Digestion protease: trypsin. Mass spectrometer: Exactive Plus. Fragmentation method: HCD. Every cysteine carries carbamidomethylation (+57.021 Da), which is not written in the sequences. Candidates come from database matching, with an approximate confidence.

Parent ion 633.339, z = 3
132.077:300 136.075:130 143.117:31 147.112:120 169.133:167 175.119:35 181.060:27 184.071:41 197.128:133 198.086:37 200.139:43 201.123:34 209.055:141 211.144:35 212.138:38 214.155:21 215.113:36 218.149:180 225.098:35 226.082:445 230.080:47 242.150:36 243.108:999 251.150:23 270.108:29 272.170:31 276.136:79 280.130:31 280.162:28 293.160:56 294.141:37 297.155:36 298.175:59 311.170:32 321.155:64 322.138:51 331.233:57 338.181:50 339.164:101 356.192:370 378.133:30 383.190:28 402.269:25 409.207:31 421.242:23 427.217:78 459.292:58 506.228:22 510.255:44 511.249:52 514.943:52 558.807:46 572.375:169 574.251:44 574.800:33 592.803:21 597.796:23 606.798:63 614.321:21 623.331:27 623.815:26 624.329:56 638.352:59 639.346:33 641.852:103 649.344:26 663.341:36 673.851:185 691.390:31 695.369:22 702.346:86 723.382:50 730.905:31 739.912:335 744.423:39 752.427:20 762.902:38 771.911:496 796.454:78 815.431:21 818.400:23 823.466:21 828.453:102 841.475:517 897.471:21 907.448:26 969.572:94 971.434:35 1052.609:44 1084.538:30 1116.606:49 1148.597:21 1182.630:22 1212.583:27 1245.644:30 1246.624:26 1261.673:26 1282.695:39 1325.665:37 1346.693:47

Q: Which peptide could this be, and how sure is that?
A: NQLPVTEM(+15.99)KPGDIGAIAK
Chance of being right: 0.99
Other possibilities: none in contention

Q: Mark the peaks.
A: {"y1 +K": 147.112, "y2 +A": 218.149, "y3 +I": 331.233, "y4 +A": 402.269, "y5 +G": 459.292, "y6 +I": 572.375, "y8 +GD": 744.423, "y9 +P": 841.475, "y9++": 421.242, "y10 +K": 969.572, "y11 +M(+15.99)": 1116.606, "y11++": 558.807, "y12 +E": 1245.644, "y12++": 623.331, "y13 +T": 1346.693, "y13++": 673.851, "y14++ +V": 723.382, "y15++ +P": 771.911, "y15+++": 514.943, "y16++ +L": 828.453, "b2 +NQ": 243.108, "b3 +L": 356.192, "y2-H2O": 200.139, "y2-NH3": 201.123, "y9-H2O": 823.466, "y11-CH4SO": 1052.609, "y12-H2O++": 614.321, "y13-CH4SO": 1282.695, "y13-CH4SO++": 641.852, "y14-CH4SO++": 691.390, "y15-CH4SO++": 739.912, "y15-H2O++": 762.902, "y16-CH4SO++": 796.454, "b2-H2O": 225.098, "b2-NH3": 226.082, "b3-H2O": 338.181, "b3-NH3": 339.164, "b11-NH3++": 597.796, "a2": 215.113, "internal PV-CO": 169.133, "internal PV": 197.128, "internal LP": 211.144, "internal QL-CO": 214.155, "internal QL": 242.150, "internal PGD": 270.108, "internal M(+15.99)K": 276.136, "internal PVT": 298.175, "internal TEM(+15.99)": 378.133, "internal PGDI": 383.190, "internal PVTE": 427.217, "internal TEM(+15.99)K": 506.228, "internal PGDIGA": 511.249, "internal PVTEM(+15.99)": 574.251, "internal PVTEM(+15.99)K": 702.346}